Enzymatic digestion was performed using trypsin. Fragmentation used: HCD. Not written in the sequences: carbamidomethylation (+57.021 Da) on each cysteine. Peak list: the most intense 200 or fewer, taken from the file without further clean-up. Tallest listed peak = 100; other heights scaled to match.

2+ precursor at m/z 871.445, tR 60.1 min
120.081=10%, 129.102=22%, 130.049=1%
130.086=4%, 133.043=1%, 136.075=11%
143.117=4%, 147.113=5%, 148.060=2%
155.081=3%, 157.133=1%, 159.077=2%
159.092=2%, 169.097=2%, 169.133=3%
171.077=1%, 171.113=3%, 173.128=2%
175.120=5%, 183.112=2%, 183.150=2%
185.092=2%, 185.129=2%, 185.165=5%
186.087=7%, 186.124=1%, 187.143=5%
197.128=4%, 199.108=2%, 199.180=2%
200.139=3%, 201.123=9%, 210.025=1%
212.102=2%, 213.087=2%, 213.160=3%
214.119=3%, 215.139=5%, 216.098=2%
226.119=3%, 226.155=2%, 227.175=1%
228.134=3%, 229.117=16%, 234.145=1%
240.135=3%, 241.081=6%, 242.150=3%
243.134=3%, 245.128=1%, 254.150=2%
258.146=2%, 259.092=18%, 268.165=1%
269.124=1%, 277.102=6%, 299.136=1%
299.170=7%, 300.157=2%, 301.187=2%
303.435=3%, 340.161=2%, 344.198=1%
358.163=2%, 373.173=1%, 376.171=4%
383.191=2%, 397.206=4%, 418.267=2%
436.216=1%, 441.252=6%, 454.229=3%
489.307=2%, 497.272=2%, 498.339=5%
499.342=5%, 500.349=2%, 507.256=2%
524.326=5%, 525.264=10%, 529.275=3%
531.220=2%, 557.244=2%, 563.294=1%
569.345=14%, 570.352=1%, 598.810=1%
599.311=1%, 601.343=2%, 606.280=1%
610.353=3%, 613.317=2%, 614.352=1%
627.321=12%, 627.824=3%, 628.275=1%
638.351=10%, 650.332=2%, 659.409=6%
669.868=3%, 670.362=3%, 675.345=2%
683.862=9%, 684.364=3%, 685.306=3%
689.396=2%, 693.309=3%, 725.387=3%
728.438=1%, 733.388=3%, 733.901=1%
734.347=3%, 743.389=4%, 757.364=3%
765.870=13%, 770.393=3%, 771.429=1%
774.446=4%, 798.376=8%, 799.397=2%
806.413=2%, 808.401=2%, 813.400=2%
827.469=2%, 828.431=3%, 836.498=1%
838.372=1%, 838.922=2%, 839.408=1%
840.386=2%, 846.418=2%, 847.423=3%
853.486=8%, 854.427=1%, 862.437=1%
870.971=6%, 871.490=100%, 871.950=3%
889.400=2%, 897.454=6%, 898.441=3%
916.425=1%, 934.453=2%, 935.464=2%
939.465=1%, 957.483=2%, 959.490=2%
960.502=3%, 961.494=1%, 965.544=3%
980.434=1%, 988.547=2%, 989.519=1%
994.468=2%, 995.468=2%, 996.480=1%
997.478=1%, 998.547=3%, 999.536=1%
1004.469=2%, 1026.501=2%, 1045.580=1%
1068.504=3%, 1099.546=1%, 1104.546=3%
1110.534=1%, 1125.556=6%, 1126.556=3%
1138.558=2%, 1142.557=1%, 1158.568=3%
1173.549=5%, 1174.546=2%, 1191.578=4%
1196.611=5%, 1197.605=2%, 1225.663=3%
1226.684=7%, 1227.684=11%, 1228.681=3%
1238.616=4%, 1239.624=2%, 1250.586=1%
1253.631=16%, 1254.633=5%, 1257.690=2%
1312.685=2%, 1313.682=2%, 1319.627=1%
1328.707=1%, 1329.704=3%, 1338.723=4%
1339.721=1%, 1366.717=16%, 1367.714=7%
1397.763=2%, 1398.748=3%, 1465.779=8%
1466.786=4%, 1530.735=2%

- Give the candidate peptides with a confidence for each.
  KPPFVPGLECAGIVEE
Chance of being right: 99%
Next best: nothing close

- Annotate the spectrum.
  120.081 Imm-F, 130.049 y(1)-H2O, 133.043 Imm-C(cam), 148.060 y(1), 226.155 b(2), 242.150 int. AGI, 254.150 int. VPG, 259.092 y(2)-H2O, 268.165 int. PGL, 277.102 y(2), 300.157 int. GLE, 344.198 int. PFV, 358.163 y(3)-H2O, 376.171 y(3), 397.206 int. PGLE, 441.252 int. PPFV, 563.294 b(10)²⁺, 569.345 b(5), 570.352 b(5) isotope, 598.810 b(11)²⁺, 599.311 b(11)²⁺ isotope, 627.321 b(12)²⁺, 627.824 b(12)²⁺ isotope, 628.275 int. PGLECA, 675.345 b(13)-NH3²⁺, 683.862 b(13)²⁺, 684.364 b(13)²⁺ isotope, 836.498 b(8), 862.437 precursor-H2O²⁺, 965.544 b(9), 1173.549 y(11), 1174.546 y(11) isotope, 1196.611 b(11), 1197.605 b(11) isotope, 1253.631 b(12), 1254.633 b(12) isotope, 1338.723 a(13), 1339.721 a(13) isotope, 1366.717 b(13), 1367.714 b(13) isotope, 1465.779 b(14), 1466.786 b(14) isotope

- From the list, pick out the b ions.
  b2, b5, b8, b9, b10, b11, b12, b13 and b14.

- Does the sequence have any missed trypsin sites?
  Count: 0.